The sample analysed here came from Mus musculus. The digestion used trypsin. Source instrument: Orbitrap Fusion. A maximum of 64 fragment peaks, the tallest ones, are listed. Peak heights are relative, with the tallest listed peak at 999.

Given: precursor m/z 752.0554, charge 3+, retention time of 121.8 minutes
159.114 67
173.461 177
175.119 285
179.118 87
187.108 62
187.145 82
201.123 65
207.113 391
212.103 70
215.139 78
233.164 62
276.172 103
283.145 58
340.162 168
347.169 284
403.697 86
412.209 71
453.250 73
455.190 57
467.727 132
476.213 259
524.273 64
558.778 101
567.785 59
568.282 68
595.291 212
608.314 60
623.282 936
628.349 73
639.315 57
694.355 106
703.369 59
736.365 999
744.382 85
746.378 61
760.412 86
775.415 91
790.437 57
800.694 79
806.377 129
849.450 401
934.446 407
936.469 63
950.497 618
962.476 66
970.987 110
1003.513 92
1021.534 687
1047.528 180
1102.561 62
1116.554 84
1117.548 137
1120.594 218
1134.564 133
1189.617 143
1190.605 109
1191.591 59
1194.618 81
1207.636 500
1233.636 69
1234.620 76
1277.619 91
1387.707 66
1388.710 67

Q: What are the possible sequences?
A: FKGFDPNQISVATLLFEGDR
Confidence in the match: 0.99

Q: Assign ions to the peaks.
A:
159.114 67 int. SV-CO
173.461 177 n/a
175.119 285 y1
179.118 87 n/a
187.108 62 int. SV
187.145 82 int. TL-CO
201.123 65 int. IS
207.113 391 n/a
212.103 70 int. PN
215.139 78 int. TL
233.164 62 n/a
276.172 103 b2
283.145 58 n/a
340.162 168 int. PNQ
347.169 284 y3
403.697 86 b7²⁺
412.209 71 n/a
453.250 73 int. PNQI
455.190 57 int. DPNQ
467.727 132 b8²⁺
476.213 259 y4
524.273 64 b9²⁺
558.778 101 b10-H2O²⁺
567.785 59 b10²⁺
568.282 68 b10²⁺ iso1
595.291 212 b5
608.314 60 b11-H2O²⁺
623.282 936 y5
628.349 73 n/a
639.315 57 n/a
694.355 106 b13-H2O²⁺
703.369 59 b13²⁺
736.365 999 y6
744.382 85 n/a
746.378 61 precursor-NH3³⁺
760.412 86 n/a
775.415 91 n/a
790.437 57 n/a
800.694 79 n/a
806.377 129 n/a
849.450 401 y7
934.446 407 b8
936.469 63 n/a
950.497 618 y8
962.476 66 n/a
970.987 110 n/a
1003.513 92 n/a
1021.534 687 y9
1047.528 180 b9
1102.561 62 n/a
1116.554 84 b10-H2O
1117.548 137 n/a
1120.594 218 n/a
1134.564 133 b10
1189.617 143 y11-H2O
1190.605 109 y11-NH3
1191.591 59 y11-NH3 iso1
1194.618 81 n/a
1207.636 500 y11
1233.636 69 b11
1234.620 76 b11 iso1
1277.619 91 n/a
1387.707 66 b13-H2O
1388.710 67 b13-H2O iso1

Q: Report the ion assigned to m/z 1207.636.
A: Peak m/z 1207.636 -> y11: the last 11 residues (SVATLLFEGDR), charge 1+.

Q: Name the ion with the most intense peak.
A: Identity of m/z 736.365: y6 - the last 6 residues (LFEGDR), charge 1+.